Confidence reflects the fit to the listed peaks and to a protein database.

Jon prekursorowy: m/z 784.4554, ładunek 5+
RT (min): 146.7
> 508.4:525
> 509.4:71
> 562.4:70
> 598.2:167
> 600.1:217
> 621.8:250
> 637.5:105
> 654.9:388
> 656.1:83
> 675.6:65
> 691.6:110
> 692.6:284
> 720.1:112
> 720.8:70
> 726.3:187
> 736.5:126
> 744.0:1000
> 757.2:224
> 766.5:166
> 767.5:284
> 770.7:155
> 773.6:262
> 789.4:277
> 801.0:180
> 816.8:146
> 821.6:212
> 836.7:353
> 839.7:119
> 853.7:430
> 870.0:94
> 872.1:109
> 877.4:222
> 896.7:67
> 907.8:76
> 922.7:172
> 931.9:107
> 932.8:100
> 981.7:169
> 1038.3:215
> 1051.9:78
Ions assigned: 508.4 (y2 +GK[+304.2071]), 637.5 (y3 +E), 766.5 (y4 +E), 600.1 (y5^2 +K[+304.2071]), 736.5 (y7^2 +C[+57.0215]L), 801.0 (y8^2 +E), 836.7 (y9^2 +A), 872.1 (y10^2 +A), 922.7 (y11^2 +T), 675.6 (b7^2), 896.7 (b11^2), 931.9 (b12^2 +A), 981.7 (b13^2 +V), 1038.3 (b14^2 +I), 1051.9 (b21^3), 509.4 (y2 iso1)
First choice: [+304.2071]-DVGLVK[+304.2071]EEVDVAVITAAEC[+57.0215]LK[+304.2071]EEGK[+304.2071]
Certainty: 99%
Modifications: a TMTpro tag on the N-terminus, a TMTpro tag on K6, carbamidomethylation on C19, a TMTpro tag on K21 and a TMTpro tag on K25
Elemental formula: C148[13C]28H297N33[15N]8O54S
Share of listed intensity explained: 34%
Bonds covered: 13 of 24
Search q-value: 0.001
From protein: Zinc finger FYVE domain-containing protein 16 (ZFYVE16, Q7Z3T8)
Residues: 274-298
Precursor neutral mass: 3917.241 Da

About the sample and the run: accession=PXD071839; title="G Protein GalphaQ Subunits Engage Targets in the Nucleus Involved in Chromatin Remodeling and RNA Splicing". Organism(s): Homo sapiens. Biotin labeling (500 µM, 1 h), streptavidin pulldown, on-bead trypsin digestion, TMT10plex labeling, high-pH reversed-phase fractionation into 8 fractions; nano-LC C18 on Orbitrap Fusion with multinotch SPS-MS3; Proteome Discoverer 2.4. Recorded for this sample: strain: HEK293A; material: cells; extract: streptavidin pulldown of biotinylated proteins; multiplexed conditions: Galphaq(Q209L)-TurboID, Galphaq(wild type)-TurboID, TurboID-CaaX control. The protease here was trypsin. The mass spectrometer used was Orbitrap Fusion, with CID as the fragmentation method. MS2 resolution: low (0.5 m/z tolerance).